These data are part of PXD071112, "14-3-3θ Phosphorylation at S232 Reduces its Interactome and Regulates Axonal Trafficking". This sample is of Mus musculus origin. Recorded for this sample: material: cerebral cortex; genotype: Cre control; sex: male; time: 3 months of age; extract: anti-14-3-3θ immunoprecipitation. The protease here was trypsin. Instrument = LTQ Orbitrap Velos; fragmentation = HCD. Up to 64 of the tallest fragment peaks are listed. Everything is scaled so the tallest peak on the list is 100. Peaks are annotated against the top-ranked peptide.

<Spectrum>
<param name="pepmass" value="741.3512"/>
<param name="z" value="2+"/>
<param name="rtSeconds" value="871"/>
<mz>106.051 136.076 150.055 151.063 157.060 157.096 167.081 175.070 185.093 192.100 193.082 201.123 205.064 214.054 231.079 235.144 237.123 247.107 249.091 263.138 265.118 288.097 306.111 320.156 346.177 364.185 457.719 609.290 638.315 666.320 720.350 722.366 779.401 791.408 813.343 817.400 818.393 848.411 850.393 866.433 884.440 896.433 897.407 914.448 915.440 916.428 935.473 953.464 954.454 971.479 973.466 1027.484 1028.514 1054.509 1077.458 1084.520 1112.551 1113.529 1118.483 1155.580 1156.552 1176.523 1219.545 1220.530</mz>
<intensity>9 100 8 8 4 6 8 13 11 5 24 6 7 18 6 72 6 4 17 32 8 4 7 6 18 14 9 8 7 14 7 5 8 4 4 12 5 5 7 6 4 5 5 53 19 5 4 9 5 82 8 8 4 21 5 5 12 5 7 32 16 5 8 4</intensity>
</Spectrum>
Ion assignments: {"y1": 106.051, "Y immonium": 136.076, "y2-H2O": 175.070, "y2": 193.082, "int(LS)": 201.123, "int(M[+15.9949]G)": 205.064, "int(TM[+15.9949]-H2O)": 231.079, "a2": 235.144, "int(YT-CO)": 237.123, "int(YT-H2O)": 247.107, "int(TM[+15.9949])": 249.091, "b2": 263.138, "int(YT)": 265.118, "int(TM[+15.9949]G)": 306.111, "b3-H2O": 346.177, "b3": 364.185, "y6": 720.350, "y7": 817.400, "y8-H2O": 896.433, "y8": 914.448, "y9-H2O": 953.464, "y9-NH3": 954.454, "y9": 971.479, "y10-CH4SO": 1054.509, "b10": 1176.523, "y11": 1219.545}
Putative IDs: {"VYTM[+15.9949]GPPREELSS": "99%"}
Elemental formula: C63H100N16O23S
Calculated monoisotopic mass: 1480.6868 Da
Precursor mass error: +0.7 ppm
Bonds covered: 9 of 12
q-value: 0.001